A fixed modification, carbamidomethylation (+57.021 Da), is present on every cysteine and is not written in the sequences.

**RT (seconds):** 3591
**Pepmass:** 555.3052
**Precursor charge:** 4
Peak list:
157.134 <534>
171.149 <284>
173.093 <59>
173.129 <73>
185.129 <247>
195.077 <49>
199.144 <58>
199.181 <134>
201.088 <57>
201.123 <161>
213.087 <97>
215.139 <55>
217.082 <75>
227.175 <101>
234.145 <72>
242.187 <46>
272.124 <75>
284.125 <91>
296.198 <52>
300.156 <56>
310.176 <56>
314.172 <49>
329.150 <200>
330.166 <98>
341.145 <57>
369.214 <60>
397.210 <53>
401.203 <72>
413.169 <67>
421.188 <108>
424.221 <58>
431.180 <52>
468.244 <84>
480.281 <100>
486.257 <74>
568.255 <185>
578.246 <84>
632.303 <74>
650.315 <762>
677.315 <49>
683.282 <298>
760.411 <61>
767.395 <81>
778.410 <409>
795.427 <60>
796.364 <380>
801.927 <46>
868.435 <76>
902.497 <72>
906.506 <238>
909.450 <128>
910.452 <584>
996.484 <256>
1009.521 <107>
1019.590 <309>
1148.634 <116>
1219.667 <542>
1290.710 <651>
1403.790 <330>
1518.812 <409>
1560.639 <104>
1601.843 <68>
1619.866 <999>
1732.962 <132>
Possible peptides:
1. ALETAITDLAAELKKPENYK | 99%
Chemical formula: C99H164N24O33
Share of listed intensity explained: 62%
Cleavages seen: 16 of 19
From protein: Basic membrane protein (tpn39b, A0A0B7GTT8)
Measured neutral mass: 2217.192 Da
Explained peaks: 310.176 y2 +YK; 424.221 y3 +N; 650.315 y5 +PE; 778.410 y6 +K; 906.506 y7 +K; 1019.590 y8 +L; 1148.634 y9 +E; 1219.667 y10 +A; 1290.710 y11 +A; 1403.790 y12 +L; 1518.812 y13 +D; 1619.866 y14 +T; 1732.962 y15 +I; 902.497 y16 2+ +A; 185.129 b2 +AL; 314.172 b3 +E; 486.257 b5 +TA; 632.303 y5-H2O; 1601.843 y14-H2O; 801.927 y14-NH3 2+; 397.210 b4-H2O; 468.244 b5-H2O; 157.134 a2; 173.093 int TA; 201.088 int AE; 215.139 int IT; 217.082 int TD; 242.187 int LK; 272.124 int AAE; 300.156 int DLA; 330.166 int ITD; 341.145 int PEN; 401.203 int AITD

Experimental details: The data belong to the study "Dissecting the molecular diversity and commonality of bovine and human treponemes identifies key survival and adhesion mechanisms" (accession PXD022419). Sample conditions: organism: Treponema phagedenis; material: cell pellet. The peptides come from proteins digested with trypsin. The instrument was Q Exactive.